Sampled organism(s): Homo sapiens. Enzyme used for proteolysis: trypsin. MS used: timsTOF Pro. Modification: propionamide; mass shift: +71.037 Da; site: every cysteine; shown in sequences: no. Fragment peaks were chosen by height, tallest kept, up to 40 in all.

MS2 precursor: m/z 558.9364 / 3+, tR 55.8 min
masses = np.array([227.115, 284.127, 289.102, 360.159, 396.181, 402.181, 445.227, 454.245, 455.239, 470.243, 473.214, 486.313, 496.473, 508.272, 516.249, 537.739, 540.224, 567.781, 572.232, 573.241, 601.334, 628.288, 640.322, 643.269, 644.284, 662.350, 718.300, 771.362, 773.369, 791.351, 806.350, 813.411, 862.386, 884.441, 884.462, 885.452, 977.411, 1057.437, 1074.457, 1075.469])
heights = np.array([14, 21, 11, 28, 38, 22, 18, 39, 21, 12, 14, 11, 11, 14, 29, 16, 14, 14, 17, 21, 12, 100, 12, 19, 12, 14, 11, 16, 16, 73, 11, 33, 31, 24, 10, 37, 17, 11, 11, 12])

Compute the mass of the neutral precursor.
Mass (neutral) 1673.787 Da, computed as (m/z − 1.00728) × 3.

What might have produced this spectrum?
LKPDFPDAYCNLAH
Posterior probability: 99%

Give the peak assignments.
227.115: y2
284.127: internal PDA
396.181: y6++
402.181: internal CNL
454.245: y4
473.214: internal CNLA
537.739: y9++
572.232: internal PDFPD
601.334: b5
628.288: y5
643.269: internal PDFPDA
791.351: y6
813.411: b7
862.386: y7
884.441: b8
977.411: y8
1057.437: y9-NH3
1074.457: y9
1075.469: y9 iso1

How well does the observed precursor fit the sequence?
By calculation the m/z is 558.9363, which means an error of +0.1 ppm.